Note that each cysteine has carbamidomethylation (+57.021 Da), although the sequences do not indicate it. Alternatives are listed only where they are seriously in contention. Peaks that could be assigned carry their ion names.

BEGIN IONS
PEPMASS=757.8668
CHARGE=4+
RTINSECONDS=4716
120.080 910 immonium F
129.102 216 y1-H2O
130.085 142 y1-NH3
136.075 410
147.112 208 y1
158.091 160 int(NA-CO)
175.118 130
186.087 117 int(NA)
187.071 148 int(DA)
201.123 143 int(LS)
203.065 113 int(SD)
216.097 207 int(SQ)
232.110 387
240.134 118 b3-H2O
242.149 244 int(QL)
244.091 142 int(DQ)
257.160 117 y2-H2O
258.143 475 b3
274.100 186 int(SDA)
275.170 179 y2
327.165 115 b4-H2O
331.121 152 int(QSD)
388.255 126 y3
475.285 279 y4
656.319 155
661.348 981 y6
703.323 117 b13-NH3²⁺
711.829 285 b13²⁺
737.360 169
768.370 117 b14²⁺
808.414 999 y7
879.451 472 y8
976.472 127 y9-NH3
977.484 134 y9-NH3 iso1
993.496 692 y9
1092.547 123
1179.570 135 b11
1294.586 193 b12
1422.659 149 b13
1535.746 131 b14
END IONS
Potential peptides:
1. SGLSQVNQHDIDQLQSDAVNAFGESLQK - almost certain, 99%
Chemical formula: C127H202N38O48
Calculated monoisotopic mass: 3027.4534 Da
Error: -5.0 ppm
Explained intensity: 87%
Taxon: Mus musculus
Order taken from the database: S1-L3, S4-I11, Q15-V19, G23-E24

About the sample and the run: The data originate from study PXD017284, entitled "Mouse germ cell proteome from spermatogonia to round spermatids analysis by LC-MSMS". Species sampled: Mus musculus. Conditions of this sample: material: male germ cells; fraction: fraction 2. The peptides result from digestion with trypsin. Instrument: Q Exactive HF, HCD.